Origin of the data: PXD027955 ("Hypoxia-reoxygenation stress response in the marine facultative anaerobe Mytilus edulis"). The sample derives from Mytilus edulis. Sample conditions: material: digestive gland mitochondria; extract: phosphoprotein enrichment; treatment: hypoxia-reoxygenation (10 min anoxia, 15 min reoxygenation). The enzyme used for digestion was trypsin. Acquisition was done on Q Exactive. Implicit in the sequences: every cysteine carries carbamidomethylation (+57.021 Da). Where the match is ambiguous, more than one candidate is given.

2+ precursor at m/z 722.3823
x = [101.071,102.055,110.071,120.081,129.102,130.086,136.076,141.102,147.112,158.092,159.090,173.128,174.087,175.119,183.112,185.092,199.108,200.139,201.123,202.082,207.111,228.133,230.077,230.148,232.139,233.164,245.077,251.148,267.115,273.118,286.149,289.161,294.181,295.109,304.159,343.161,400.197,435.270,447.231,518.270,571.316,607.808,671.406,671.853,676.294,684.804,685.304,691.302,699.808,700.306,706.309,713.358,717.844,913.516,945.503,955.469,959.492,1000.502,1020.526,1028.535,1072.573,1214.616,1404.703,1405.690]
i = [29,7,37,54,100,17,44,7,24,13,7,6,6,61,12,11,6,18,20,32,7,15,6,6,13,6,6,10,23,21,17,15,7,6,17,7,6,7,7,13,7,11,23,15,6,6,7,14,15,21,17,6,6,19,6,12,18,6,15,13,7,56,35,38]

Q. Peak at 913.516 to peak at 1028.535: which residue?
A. The gap comes to 115.019. The residue that fits is aspartate (D), residue mass 115.027.

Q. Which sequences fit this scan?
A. TKGEDLEHVLFR
Posterior probability: 99%

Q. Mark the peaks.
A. 175.119 is y1, 435.270 is y3, 671.406 is y5, 913.516 is y7, 1028.535 is y8, 1214.616 is y10, 607.808 is y10 2+, 671.853 is y11 2+, 230.148 is b2, 158.092 is y1-NH3, 102.055 is immonium E, 110.071 is immonium H, 120.081 is immonium F